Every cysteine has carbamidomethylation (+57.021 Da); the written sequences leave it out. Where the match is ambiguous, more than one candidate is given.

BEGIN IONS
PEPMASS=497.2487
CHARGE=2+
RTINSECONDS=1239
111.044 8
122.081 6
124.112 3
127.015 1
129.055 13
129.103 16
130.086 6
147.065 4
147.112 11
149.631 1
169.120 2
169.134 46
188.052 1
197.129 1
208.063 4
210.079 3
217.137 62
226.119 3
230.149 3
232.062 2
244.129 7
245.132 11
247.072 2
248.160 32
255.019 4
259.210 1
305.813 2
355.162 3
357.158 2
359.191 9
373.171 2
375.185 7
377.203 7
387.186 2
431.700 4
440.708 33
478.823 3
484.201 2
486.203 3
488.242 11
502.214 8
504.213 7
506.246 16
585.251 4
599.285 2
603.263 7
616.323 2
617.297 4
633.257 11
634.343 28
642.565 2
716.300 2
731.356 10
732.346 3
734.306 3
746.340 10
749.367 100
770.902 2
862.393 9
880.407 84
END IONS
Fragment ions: 129.103 is y1-H2O, 130.086 is y1-NH3, 147.112 is y1, 217.137 is a2, 230.149 is y2-H2O, 244.129 is internal DK, 245.132 is b2, 248.160 is y2, 355.162 is internal DKE-H2O, 359.191 is y3-H2O, 373.171 is internal DKE, 375.185 is y6²⁺, 377.203 is y3, 387.186 is internal KEE, 431.700 is y7-H2O²⁺, 440.708 is y7²⁺, 488.242 is prec-H2O²⁺, 502.214 is internal DKEE, 504.213 is internal MDKE, 506.246 is y4, 599.285 is b5-H2O, 617.297 is b5, 634.343 is y5, 731.356 is y6-H2O, 732.346 is y6-NH3, 746.340 is b6, 749.367 is y6, 862.393 is y7-H2O, 880.407 is y7
Best match: IMDKEETK
Match confidence: firm
Competing matches: n/a
Modifications: none
Chemical formula: C41H72N10O16S
Theoretical neutral mass: 992.4848 Da
Share of listed intensity explained: 77%
Bonds covered: 7 of 7
Precursor neutral mass: 992.483 Da

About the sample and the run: The sample comes from Homo sapiens. For digestion, trypsin was used. How were the ions fragmented? By HCD.